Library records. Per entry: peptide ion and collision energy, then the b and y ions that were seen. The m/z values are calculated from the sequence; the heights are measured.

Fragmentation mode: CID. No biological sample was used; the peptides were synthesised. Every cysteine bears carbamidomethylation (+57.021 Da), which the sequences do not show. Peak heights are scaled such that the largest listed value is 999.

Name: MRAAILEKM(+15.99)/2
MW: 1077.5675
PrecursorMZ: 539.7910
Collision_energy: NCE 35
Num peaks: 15
166.053 150 y1
288.149 40 b2
294.148 250 y2
359.186 30 b3
423.191 90 y3
430.223 100 b4
457.268 60 b8 2+
474.271 10 y8 2+
543.307 50 b5
649.359 40 y5
656.391 509 b6
720.396 20 y6
785.434 999 b7
791.433 50 y7
913.529 609 b8

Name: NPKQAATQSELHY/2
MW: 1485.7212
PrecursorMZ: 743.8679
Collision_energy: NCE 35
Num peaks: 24
319.140 110 y2
340.198 40 b3
432.224 70 y3
468.257 50 b4
539.294 70 b5
561.267 30 y4
574.273 30 y10 2+
584.801 10 b11 2+
610.331 60 b6
638.320 999 y11 2+
648.299 120 y5
653.331 440 b12 2+
686.846 320 y12 2+
711.378 30 b7
776.357 40 y6
839.437 50 b8
877.405 180 y7
926.469 20 b9
948.442 200 y8
1019.479 330 y9
1055.512 70 b10
1147.538 260 y10
1168.596 160 b11
1275.633 40 y11

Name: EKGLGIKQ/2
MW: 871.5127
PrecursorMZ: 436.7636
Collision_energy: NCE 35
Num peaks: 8
147.076 40 y1
275.171 30 y2
372.242 40 y7 2+
428.250 999 b4
445.277 30 y4
598.356 20 b6
615.382 60 y6
726.451 40 b7